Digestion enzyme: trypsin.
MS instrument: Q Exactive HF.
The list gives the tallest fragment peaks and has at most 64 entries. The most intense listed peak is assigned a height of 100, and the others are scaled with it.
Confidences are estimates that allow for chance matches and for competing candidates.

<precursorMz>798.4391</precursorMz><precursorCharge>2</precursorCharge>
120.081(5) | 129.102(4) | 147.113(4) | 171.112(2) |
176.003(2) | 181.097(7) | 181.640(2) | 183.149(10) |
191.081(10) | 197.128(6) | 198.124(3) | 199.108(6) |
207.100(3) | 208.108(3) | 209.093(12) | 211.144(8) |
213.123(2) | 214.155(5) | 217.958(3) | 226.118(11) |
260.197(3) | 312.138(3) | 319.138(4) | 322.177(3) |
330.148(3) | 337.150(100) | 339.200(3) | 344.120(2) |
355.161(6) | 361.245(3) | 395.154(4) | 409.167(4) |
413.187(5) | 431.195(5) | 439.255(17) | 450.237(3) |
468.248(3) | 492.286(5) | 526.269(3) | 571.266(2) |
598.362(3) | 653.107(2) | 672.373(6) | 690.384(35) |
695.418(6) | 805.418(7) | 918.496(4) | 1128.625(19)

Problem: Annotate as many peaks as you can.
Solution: y1+ at 147.113; y2+ at 260.197; y3+ at 361.245; y4+ at 492.286; y6+ at 690.384; y7+ at 805.418; y8+ at 918.496; y10+ at 1128.625; b3+ at 355.161; b4+ at 468.248; y1-H2O+ at 129.102; y6-H2O+ at 672.373; b2-H2O+ at 209.093; b3-H2O+ at 337.150; b4-H2O+ at 450.237; a2+ at 199.108; internal-LP-CO at 183.149; internal-PQ-CO at 198.124; internal-LP at 211.144; internal-PQ at 226.118; internal-PTM-H2O at 312.138; internal-PTM at 330.148; internal-PTMT at 431.195; internal-PLLD at 439.255

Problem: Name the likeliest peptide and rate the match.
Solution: EPQLPLLDPTMTIK, 99%

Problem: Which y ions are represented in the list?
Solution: y1, y2, y3, y4, y6, y7, y8 and y10.

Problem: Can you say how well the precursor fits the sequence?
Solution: Calc. m/z 798.4393, error -0.2 ppm.